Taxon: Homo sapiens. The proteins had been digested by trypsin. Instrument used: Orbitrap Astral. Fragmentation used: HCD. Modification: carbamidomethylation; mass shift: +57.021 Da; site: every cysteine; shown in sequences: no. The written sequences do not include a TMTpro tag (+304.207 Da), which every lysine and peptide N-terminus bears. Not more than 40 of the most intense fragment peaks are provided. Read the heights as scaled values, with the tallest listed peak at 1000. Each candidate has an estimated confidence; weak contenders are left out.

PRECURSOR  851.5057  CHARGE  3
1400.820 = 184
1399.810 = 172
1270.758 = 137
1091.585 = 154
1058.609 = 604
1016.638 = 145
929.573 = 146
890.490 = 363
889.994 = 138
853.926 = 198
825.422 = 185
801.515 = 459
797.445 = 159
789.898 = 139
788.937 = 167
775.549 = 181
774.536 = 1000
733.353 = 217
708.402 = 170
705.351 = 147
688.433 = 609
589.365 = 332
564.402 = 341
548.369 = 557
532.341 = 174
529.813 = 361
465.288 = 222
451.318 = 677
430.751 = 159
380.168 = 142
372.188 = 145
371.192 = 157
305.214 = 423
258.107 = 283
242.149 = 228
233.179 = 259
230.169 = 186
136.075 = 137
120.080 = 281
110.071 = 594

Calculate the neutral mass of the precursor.
2551.495 Da, i.e. (m/z − 1.00728) × 3.

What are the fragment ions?
451.318 = y1, 564.402 = y2, 774.536 = y4, 1016.638 = y7, 532.341 = b2, 589.365 = b3, 688.433 = b4, 801.515 = b5, 929.573 = b6, 1058.609 = b7, 1270.758 = b9, 1399.810 = b10, 797.445 = b12 2+, 889.994 = b14 2+, 788.937 = b12-NH3 2+, 242.149 = int. IQ, 258.107 = int. QE, 371.192 = int. IQE, 380.168 = int. HGAN, 110.071 = imm. H, 305.214 = whole tag, 1400.820 = b10 isotope

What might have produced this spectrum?
NLGVIQELVEHGANPLLK
How sure: 0.99

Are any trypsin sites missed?
Zero missed sites.

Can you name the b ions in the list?
b2, b3, b4, b5, b6, b7, b9, b10, b12 and b14.

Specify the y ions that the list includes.
y1, y2, y4 and y7.